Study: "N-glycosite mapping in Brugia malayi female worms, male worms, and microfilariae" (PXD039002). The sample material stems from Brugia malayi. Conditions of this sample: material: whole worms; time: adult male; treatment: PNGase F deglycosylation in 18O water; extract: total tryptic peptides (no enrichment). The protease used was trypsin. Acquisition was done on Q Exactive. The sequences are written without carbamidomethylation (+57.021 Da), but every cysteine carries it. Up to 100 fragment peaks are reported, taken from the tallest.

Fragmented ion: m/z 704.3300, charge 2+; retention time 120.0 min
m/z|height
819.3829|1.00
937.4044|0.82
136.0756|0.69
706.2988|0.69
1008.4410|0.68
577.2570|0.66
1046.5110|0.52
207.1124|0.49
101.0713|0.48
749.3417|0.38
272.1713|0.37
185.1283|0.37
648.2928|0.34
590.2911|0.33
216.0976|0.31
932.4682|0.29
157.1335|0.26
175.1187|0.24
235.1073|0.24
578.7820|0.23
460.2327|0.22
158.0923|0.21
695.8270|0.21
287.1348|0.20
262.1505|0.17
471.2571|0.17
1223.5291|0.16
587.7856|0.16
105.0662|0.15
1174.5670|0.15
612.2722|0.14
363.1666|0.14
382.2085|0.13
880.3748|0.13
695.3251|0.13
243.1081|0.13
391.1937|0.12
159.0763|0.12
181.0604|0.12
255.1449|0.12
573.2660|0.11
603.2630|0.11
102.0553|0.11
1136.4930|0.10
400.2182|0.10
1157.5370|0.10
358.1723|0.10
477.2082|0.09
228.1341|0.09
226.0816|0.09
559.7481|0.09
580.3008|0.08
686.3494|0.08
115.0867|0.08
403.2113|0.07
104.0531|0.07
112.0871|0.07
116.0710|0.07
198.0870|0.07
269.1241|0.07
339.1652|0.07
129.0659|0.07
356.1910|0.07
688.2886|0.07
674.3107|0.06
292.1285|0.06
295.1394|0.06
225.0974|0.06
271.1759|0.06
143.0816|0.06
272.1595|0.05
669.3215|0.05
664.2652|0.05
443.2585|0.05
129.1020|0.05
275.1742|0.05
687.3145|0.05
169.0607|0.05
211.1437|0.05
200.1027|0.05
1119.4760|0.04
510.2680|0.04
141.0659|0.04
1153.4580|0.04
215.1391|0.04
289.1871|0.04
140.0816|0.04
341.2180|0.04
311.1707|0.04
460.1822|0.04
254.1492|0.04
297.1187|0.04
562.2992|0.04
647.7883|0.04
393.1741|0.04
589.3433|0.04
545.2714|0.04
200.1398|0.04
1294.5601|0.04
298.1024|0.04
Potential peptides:
  LASQAGMTGMGMPR (0.99)
Modified residues: none; Molecular formula: C56H98N18O18S3; Explained intensity: 42%; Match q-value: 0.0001; Protein match: Uncharacterized protein (Bma-clik-1, A0A7I4NMH9); Residues: 210-223
Ion assignments:
937.4044 y9
1008.4410 y10
101.0713 immonium Q
749.3417 y7
272.1713 y2
185.1283 b2
648.2928 y6
157.1335 a2
175.1187 y1
460.2327 y4
158.0923 y1-NH3
695.8270 prec-H2O^2 isotope
287.1348 ASQ internal
471.2571 b5
1223.5291 y12
612.2722 y12^2
382.2085 b4-H2O
880.3748 y8
695.3251 prec-H2O^2
255.1449 y2-NH3
603.2630 y12-H2O^2
1136.4930 b12
400.2182 b4
358.1723 ASQA internal
559.7481 y11-H2O^2
403.2113 y3
104.0531 immonium M
112.0871 immonium R-NH3
269.1241 ASQ-H2O internal
272.1595 b3
443.2585 a5
510.2680 b6-H2O
254.1492 b3-H2O
647.7883 y13^2
1294.5601 y13